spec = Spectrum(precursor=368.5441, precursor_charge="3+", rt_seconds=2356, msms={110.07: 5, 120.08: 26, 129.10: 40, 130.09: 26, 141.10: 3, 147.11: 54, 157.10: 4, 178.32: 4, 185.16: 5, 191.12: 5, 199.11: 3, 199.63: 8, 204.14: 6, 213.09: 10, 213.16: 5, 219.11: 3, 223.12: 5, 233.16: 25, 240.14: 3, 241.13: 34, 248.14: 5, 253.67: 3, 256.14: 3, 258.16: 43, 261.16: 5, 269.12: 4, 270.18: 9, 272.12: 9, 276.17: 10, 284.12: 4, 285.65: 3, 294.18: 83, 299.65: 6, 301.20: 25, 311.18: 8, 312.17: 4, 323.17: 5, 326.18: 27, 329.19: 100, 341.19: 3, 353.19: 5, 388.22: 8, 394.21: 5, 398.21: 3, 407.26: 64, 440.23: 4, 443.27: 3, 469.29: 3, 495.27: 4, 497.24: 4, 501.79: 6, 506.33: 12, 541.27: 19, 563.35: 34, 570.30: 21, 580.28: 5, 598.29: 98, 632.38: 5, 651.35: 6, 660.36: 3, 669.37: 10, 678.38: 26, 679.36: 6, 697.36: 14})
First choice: TRAPN[+0.9840]GVLFK
P(correct): 99%
PTMs: deamidation on N5 | Chemical formula: C50H82N14O14 | Calculated monoisotopic mass: 1102.6135 Da | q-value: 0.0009
Annotation: immonium F (120.08); y1-H2O (129.10); y1-NH3 (130.09); y1 (147.11); internal GV (157.10); internal VL-CO (185.16); y3 2+ (204.14); internal PN[+0.9840] (213.09); internal VL (213.16); internal LF-CO (233.16); b2-H2O (240.14); b2-NH3 (241.13); y4 2+ (253.67); b2 (258.16); internal LF (261.16); internal GVL (270.18); internal N[+0.9840]GV (272.12); y2-H2O (276.17); internal APN[+0.9840] (284.12); y2 (294.18); b6 2+ (299.65); a3 (301.20); b3-H2O (311.18); b3-NH3 (312.17); b3 (329.19); y7 2+ (388.22); y3 (407.26); y9 2+ (501.79); y4 (506.33); b5 (541.27); y5 (563.35); a6 (570.30); b6-H2O (580.28); b6 (598.29); a7 (669.37); y6 (678.38); b7-H2O (679.36); b7 (697.36)

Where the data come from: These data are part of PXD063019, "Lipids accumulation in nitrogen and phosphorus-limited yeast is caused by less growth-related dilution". Organisms in this study: Yarrowia lipolytica and Rhodotorula toruloides. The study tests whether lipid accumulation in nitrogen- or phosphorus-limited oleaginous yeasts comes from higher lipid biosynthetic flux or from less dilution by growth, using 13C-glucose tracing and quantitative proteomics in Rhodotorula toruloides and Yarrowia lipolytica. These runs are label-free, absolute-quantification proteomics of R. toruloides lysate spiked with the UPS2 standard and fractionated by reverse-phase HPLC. The digestion used trypsin. Fragmentation | HCD.